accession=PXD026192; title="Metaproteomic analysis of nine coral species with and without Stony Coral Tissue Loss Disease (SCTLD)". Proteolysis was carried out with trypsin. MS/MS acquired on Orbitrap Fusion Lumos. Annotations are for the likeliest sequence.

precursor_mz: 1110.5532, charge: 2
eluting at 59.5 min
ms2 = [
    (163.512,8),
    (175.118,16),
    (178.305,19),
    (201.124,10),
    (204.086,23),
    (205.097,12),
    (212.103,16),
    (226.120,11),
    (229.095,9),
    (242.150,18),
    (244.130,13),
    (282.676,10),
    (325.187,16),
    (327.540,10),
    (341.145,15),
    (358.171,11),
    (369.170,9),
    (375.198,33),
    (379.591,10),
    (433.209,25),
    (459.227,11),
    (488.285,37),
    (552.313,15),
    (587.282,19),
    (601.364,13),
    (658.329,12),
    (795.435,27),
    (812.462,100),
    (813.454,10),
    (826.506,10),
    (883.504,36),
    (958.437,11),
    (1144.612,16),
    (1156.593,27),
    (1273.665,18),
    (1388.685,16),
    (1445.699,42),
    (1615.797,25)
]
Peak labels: y3+ at 375.198, y4+ at 488.285, y5+ at 601.364, y7+ at 812.462, y8+ at 883.504, y11+ at 1144.612, y12+ at 1273.665, y13+ at 1388.685, y14+ at 1445.699, y16+ at 1615.797, b2+ at 205.097, b4+ at 433.209, y2-NH3+ at 244.130, y3-NH3+ at 358.171, y7-NH3+ at 795.435, b6-H2O+ at 587.282, b7-H2O+ at 658.329, PN internal at 212.103, NN internal at 229.095, PNI internal at 325.187, PNILN internal at 552.313
What it could be:
1. FGLDATAVGDEGGFAPNILNNK (very high)
PTMs: none; Formula: C98H150N26O33; Monoisotopic mass: 2219.0859 Da; Bond coverage: 12 of 21